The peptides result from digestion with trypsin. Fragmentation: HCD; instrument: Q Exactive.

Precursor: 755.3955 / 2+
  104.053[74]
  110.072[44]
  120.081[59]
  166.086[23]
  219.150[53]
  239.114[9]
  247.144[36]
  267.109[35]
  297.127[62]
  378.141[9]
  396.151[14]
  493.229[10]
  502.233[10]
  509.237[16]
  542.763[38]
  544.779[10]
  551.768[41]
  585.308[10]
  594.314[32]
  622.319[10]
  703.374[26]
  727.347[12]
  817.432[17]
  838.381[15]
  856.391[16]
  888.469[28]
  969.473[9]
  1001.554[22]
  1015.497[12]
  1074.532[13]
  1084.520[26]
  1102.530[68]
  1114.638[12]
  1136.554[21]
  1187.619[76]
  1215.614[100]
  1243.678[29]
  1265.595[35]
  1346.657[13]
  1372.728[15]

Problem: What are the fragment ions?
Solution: 817.432 [y7] | 888.469 [y8] | 1001.554 [y9] | 1114.638 [y10] | 1243.678 [y11] | 1372.728 [y12] | 267.109 [b2] | 396.151 [b3] | 509.237 [b4] | 622.319 [b5] | 378.141 [b3-H2O] | 239.114 [a2] | 110.072 [imm. H] | 120.081 [imm. F]

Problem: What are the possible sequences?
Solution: HEELLANPNGLFR
Est. probability: 0.99

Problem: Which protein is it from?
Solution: ATP-binding cassette sub-family B member 10, mitochondrial (ABCB10, A0A8V0XY06, Gallus gallus), residues 662 to 674.

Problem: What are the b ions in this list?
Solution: b2, b3, b4 and b5.

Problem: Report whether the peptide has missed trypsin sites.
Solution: Zero.